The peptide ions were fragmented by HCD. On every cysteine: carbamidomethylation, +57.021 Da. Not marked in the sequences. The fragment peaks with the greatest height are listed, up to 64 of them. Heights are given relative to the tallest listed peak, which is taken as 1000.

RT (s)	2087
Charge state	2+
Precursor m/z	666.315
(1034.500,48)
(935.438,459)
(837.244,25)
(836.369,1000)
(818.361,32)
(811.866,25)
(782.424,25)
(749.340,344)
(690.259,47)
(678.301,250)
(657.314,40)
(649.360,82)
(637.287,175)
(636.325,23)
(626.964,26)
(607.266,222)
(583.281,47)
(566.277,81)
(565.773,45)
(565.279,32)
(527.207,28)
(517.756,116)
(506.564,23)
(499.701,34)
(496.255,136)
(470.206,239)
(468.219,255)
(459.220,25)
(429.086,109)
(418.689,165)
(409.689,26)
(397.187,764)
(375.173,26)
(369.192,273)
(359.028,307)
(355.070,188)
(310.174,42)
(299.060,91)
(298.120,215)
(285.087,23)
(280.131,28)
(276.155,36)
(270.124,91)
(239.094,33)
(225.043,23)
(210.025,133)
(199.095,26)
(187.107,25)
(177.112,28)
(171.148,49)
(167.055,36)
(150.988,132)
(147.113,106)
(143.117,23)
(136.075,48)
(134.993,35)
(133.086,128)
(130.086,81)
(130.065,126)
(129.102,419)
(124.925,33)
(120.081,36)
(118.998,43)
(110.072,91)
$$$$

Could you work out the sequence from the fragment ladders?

The precursor sits at m/z 666.315 with charge 2+, so the neutral mass is 1330.615 Da.

y ladder as read from the C-terminus, with water plus a proton (19.018) as the base:
y1 147.113: +128.095 = K
y2 310.174: +163.061 = Y
y3 470.206: +160.032 = C(+57.02)
y4 607.266: +137.060 = H
y5 678.301: +71.035 = A
y6 749.340: +71.039 = A
y7 836.369: +87.029 = S
y8 935.438: +99.069 = V
y9 1034.500: +99.062 = V
End of the y ladder to MH+: 297.12 = a stretch that the mass alone does not identify

Beginning at a proton (1.007), read the b ions from the N-terminus:
b? 298.120: +297.113 = a stretch that the mass alone does not identify
b? 397.187: +99.067 = V
b? 496.255: +99.068 = V
b? 583.281: +87.026 = S

These singly charged ions give only part of the sequence: <297.113>VVSAAHCYK.

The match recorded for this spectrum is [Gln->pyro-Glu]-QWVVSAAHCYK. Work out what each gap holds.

[Gln->pyro-Glu]-QW weighs 297.111, for the gap of 297.113.
Whole peptide: calculated 1330.613 Da, measured 1330.615.

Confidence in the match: secure
Ions assigned:
  110.07 immonium H
  129.10 y1-H2O
  130.09 y1-NH3
  136.08 immonium Y
  147.11 y1
  187.11 internal VS
  270.12 a2
  298.12 b2
  310.17 y2
  369.19 a3
  375.17 y6++
  397.19 b3
  409.69 y7-H2O++
  418.69 y7++
  459.22 y8-H2O++
  468.22 y8++
  470.21 y3
  496.26 b4
  517.76 y9++
  565.28 b5-H2O
  583.28 b5
  607.27 y4
  657.31 precursor-H2O++
  678.30 y5
  749.34 y6
  818.36 y7-H2O
  836.37 y7
  935.44 y8
  1034.50 y9